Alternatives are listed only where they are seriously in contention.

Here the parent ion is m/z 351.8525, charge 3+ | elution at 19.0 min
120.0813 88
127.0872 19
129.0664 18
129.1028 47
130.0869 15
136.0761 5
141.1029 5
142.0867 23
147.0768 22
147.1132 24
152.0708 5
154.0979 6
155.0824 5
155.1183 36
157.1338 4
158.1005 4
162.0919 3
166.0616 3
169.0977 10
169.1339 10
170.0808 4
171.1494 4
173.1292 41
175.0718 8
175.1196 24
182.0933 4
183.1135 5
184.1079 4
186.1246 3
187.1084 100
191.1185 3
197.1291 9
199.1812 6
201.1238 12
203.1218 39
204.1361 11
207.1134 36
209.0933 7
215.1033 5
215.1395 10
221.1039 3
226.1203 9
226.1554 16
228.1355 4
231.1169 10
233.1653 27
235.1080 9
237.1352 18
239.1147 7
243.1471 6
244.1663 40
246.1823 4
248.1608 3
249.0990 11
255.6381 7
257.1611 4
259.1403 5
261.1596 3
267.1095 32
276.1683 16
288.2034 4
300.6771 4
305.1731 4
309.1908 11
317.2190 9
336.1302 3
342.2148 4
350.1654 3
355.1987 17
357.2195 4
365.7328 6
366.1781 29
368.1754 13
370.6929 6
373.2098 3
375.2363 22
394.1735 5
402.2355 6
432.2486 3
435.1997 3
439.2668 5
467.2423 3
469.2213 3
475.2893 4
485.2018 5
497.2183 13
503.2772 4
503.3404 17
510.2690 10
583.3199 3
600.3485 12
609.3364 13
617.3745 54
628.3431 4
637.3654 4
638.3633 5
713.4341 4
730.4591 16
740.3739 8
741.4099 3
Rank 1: DVVMVHEPK, secure
PTMs: none; Chemical formula: C46H76N12O14S; Intensity explained: 25%; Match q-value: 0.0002; Protein match: Kinesin-like protein KIF2A (KIF2A, O00139); Protein's organism: Homo sapiens; Order taken from the database: D1-V2
Assignments:
- y3++, 187.1084
- y1-H2O+, 129.1028
- y2+, 244.1663
- y1+, 147.1132
- y3-H2O+, 355.1987
- y2-H2O+, 226.1554
- y1-NH3+, 130.0869
- y5+, 609.3364
- y4+, 510.2690
- y6+, 740.3739
- y4++, 255.6381
- y6++, 370.6929
- b2+, 215.1033
- y5++, 305.1731
- y3+, 373.2098

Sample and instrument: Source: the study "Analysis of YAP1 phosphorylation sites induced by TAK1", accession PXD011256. Origin (species): Homo sapiens. The study maps YAP residues phosphorylated by the kinase TAK1. Flag-tagged YAP was immunoprecipitated from HEK293T cells co-transfected with HA-tagged wild-type TAK1 or a kinase-dead TAK1 mutant, and its phosphorylation sites were compared by LC-MS/MS. Sample details: strain: HEK293T; material: cells; genotype: Flag-YAP with HA-TAK1 overexpression; extract: anti-Flag immunoprecipitate (YAP). Proteins were digested with trypsin. The fragmentation method was HCD, and the measurements were made on LTQ Orbitrap Elite.